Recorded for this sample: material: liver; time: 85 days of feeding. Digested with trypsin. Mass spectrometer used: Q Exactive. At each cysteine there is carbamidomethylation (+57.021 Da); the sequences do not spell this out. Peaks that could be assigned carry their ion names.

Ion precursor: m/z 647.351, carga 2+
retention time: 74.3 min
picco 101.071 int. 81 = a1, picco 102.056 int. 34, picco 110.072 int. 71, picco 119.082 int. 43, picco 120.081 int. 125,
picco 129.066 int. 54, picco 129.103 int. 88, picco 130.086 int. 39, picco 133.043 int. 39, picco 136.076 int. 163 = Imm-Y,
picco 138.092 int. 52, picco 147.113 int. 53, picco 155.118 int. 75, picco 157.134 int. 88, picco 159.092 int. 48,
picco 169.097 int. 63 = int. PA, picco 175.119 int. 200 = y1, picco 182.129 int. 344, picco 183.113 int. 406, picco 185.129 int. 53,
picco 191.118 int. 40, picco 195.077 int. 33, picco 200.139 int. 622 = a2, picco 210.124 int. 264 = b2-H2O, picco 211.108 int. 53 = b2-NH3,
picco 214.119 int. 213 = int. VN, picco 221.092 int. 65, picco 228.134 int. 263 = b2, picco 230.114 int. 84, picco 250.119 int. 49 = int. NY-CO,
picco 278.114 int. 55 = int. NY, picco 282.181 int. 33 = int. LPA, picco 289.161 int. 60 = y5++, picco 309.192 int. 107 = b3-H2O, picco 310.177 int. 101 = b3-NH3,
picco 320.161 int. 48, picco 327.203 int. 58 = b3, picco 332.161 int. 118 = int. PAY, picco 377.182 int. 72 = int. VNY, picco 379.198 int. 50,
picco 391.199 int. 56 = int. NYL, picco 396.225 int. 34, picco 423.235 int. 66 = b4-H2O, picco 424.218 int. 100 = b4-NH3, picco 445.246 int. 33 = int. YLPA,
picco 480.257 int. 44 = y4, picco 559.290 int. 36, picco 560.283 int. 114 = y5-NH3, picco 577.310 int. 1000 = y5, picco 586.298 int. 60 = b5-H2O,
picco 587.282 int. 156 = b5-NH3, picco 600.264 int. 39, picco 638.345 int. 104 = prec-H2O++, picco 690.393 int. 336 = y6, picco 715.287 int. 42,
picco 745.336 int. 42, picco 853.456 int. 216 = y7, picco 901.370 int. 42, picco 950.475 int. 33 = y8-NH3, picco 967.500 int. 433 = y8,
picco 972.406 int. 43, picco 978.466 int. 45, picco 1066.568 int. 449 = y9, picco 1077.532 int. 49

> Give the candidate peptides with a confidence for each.
QVVNYLPAYAR - 99%

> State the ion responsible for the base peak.
That peak, m/z 577.310, is y5: the last 5 residues (PAYAR), charge 1+.

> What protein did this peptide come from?
long-chain-fatty-acid--CoA ligase (zgc:101540, A0A8C4EJM4), residues 555 to 565.